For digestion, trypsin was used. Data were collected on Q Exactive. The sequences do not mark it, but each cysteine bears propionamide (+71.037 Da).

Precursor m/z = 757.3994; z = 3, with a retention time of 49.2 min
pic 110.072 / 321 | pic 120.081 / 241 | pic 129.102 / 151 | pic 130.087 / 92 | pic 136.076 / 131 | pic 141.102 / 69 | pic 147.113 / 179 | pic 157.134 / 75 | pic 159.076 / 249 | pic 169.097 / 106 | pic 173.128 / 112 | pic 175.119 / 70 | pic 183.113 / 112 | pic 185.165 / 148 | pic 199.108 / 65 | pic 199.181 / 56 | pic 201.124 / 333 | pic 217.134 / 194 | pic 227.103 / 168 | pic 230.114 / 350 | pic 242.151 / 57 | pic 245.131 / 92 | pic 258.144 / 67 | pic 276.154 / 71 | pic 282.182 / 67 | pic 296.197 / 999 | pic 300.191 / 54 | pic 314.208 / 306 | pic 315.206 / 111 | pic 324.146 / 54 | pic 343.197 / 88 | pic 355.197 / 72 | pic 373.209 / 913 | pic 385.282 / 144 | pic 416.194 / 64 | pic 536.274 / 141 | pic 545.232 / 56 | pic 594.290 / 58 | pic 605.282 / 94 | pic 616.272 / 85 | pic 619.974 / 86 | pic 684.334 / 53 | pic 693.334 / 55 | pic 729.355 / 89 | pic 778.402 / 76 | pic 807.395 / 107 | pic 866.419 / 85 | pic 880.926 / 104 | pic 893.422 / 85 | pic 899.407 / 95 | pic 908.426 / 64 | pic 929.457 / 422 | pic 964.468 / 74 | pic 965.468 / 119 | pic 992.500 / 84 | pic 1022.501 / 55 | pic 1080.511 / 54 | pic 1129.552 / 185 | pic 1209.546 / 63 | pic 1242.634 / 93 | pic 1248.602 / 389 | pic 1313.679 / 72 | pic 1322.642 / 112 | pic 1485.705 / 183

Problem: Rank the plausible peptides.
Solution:
* LSLVPFGNEAIHVDELYPEK (confidence 0.99)

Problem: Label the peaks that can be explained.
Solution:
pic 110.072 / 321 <imm H> | pic 120.081 / 241 <imm F> | pic 129.102 / 151 <y1-H2O> | pic 130.087 / 92 <y1-NH3> | pic 136.076 / 131 <imm Y> | pic 141.102 / 69 <n/a> | pic 147.113 / 179 <y1> | pic 157.134 / 75 <n/a> | pic 159.076 / 249 <n/a> | pic 169.097 / 106 <n/a> | pic 173.128 / 112 <a2> | pic 175.119 / 70 <n/a> | pic 183.113 / 112 <b2-H2O> | pic 185.165 / 148 <n/a> | pic 199.108 / 65 <PE-CO internal> | pic 199.181 / 56 <n/a> | pic 201.124 / 333 <b2> | pic 217.134 / 194 <PF-CO internal> | pic 227.103 / 168 <PE internal> | pic 230.114 / 350 <n/a> | pic 242.151 / 57 <n/a> | pic 245.131 / 92 <PF internal> | pic 258.144 / 67 <y2-H2O> | pic 276.154 / 71 <y2> | pic 282.182 / 67 <SLV-H2O internal> | pic 296.197 / 999 <b3-H2O> | pic 300.191 / 54 <SLV internal> | pic 314.208 / 306 <b3> | pic 315.206 / 111 <n/a> | pic 324.146 / 54 <n/a> | pic 343.197 / 88 <n/a> | pic 355.197 / 72 <y3-H2O> | pic 373.209 / 913 <y3> | pic 385.282 / 144 <n/a> | pic 416.194 / 64 <PFGN internal> | pic 536.274 / 141 <y4> | pic 545.232 / 56 <PFGNE internal> | pic 594.290 / 58 <n/a> | pic 605.282 / 94 <n/a> | pic 616.272 / 85 <PFGNEA internal> | pic 619.974 / 86 <n/a> | pic 684.334 / 53 <n/a> | pic 693.334 / 55 <n/a> | pic 729.355 / 89 <n/a> | pic 778.402 / 76 <y6> | pic 807.395 / 107 <y14++> | pic 866.419 / 85 <n/a> | pic 880.926 / 104 <y15++> | pic 893.422 / 85 <y7> | pic 899.407 / 95 <n/a> | pic 908.426 / 64 <n/a> | pic 929.457 / 422 <y16++> | pic 964.468 / 74 <n/a> | pic 965.468 / 119 <n/a> | pic 992.500 / 84 <y8> | pic 1022.501 / 55 <n/a> | pic 1080.511 / 54 <n/a> | pic 1129.552 / 185 <y9> | pic 1209.546 / 63 <n/a> | pic 1242.634 / 93 <y10> | pic 1248.602 / 389 <n/a> | pic 1313.679 / 72 <y11> | pic 1322.642 / 112 <n/a> | pic 1485.705 / 183 <n/a>
Further peaks fit a co-eluting peptide: TGALIQDWHPEDSAFWLQR [z=3] - b2 159.076, y1 175.119, b3 230.114, b4 343.197, b9 1022.501, b11 1248.602